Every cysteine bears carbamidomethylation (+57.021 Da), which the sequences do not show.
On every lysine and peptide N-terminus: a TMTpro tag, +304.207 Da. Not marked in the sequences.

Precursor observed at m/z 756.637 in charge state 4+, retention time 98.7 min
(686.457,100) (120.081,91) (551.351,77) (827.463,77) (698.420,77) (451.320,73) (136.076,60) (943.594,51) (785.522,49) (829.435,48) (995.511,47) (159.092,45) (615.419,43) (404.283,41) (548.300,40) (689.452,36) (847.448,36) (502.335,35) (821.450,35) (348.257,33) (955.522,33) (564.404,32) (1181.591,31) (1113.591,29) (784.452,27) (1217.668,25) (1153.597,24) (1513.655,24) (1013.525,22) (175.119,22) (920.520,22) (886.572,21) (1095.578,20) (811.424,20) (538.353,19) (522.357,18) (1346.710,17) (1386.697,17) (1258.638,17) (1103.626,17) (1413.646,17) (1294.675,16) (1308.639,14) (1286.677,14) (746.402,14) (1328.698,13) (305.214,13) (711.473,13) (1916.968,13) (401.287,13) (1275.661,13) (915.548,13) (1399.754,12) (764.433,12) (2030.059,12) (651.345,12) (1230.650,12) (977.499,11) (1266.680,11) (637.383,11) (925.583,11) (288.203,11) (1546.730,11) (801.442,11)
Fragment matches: 120.081 -> imm(F), 136.076 -> imm(Y), 175.119 -> y1, 288.203 -> y2, 305.214 -> cleaved tag, 401.287 -> y3, 404.283 -> b1, 502.335 -> y4, 551.351 -> b2, 615.419 -> y5, 686.457 -> y6, 698.420 -> b3, 785.522 -> y7, 827.463 -> b4, 886.572 -> y8, 925.583 -> y9-H2O, 943.594 -> y9, 955.522 -> b5, 995.511 -> b6-NH3, 1095.578 -> b7-H2O, 1103.626 -> y10, 1113.591 -> b7, 1217.668 -> y11, 1258.638 -> b8-H2O, 1328.698 -> y12-H2O, 1346.710 -> y12, 1386.697 -> b9-H2O, 1546.730 -> b10-H2O
ID: VFFEQGTYQCLENCGTVALTIIR
Confidence: high
Modifications: only the fixed ones
Calculated mass: 3022.5217 Da
Share of listed intensity explained: 56%
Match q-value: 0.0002
Source protein: Sodium/calcium exchanger 1 (Slc8a1, Q01728)
Protein positions: 406-428
Protein's organism: Rattus norvegicus
Observed mass: 3022.519 Da

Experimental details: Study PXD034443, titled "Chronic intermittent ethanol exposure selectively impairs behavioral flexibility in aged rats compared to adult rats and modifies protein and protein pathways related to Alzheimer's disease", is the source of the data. Source organism: Rattus norvegicus. Recorded for this sample: material: hippocampus; time: aged (70 weeks old at start); tmt mix: ethanol gavage and water gavage rats; fraction: 9. Enzymatic digestion was performed using trypsin. What were the spectra measured on? Q Exactive HF.